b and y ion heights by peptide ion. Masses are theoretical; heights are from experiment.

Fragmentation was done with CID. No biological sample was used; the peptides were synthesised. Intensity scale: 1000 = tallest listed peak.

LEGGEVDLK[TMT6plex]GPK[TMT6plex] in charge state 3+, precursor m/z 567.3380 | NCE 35
243.1339 Th / 70 <b2>
300.1554 Th / 10 <b3>
357.1768 Th / 10 <b4>
376.2757 Th / 80 <y1>
444.3076 Th / 250 <y4^2>
473.3285 Th / 160 <y2>
486.2195 Th / 120 <b5>
500.8496 Th / 190 <y5^2>
530.3500 Th / 510 <y3>
585.8320 Th / 380 <b9^2>
607.8973 Th / 210 <y7^2>
614.3428 Th / 120 <b10^2>
662.8691 Th / 20 <b11^2>
672.4186 Th / 90 <y8^2>
700.3148 Th / 160 <b7>
729.4401 Th / 1000 <y10^2>
793.9614 Th / 50 <y11^2>
813.3989 Th / 40 <b8>

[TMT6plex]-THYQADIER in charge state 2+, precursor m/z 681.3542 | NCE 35
304.1616 Th / 40 <y2>
331.2179 Th / 140 <b1>
380.2030 Th / 60 <b4^2>
415.7216 Th / 70 <b5^2>
417.2456 Th / 720 <y3>
447.7194 Th / 90 <y7^2>
468.2768 Th / 80 <b2>
473.2350 Th / 250 <b6^2>
516.2489 Th / 20 <y8^2>
529.7770 Th / 80 <b7^2>
532.2725 Th / 40 <y4>
594.2983 Th / 90 <b8^2>
603.3097 Th / 140 <y5>
631.3401 Th / 130 <b3>
731.3682 Th / 100 <y6>
759.3987 Th / 100 <b4>
830.4358 Th / 120 <b5>
894.4316 Th / 210 <y7>
945.4628 Th / 1000 <b6>
1031.4905 Th / 380 <y8>
1058.5469 Th / 110 <b7>
1187.5895 Th / 290 <b8>

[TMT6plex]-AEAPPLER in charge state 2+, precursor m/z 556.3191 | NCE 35
175.1190 Th / 280 <y1>
301.2073 Th / 180 <b1>
304.1616 Th / 30 <y2>
430.2499 Th / 820 <b2>
501.2870 Th / 1000 <b3>
514.2984 Th / 40 <y4>
598.3398 Th / 200 <b4>
611.3511 Th / 480 <y5>
682.3882 Th / 760 <y6>
695.3926 Th / 20 <b5>
808.4766 Th / 420 <b6>
811.4308 Th / 300 <y7>
937.5192 Th / 680 <b7>

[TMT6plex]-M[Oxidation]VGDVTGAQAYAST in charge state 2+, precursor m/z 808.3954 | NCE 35
278.1347 Th / 45 <y3>
377.2056 Th / 45 <b1>
476.2740 Th / 136 <b2>
512.2351 Th / 182 <y5>
533.2955 Th / 45 <b3>
640.2937 Th / 318 <y6>
648.3224 Th / 136 <b4>
711.3308 Th / 91 <y7>
747.3909 Th / 1000 <b5>
768.3522 Th / 227 <y8>
848.4385 Th / 454 <b6>
869.4000 Th / 454 <y9>
905.4600 Th / 136 <b7>
968.4683 Th / 45 <y10>
976.4971 Th / 819 <b8>
1104.5557 Th / 1000 <b9>
1140.5167 Th / 45 <y12>
1338.6561 Th / 591 <b11>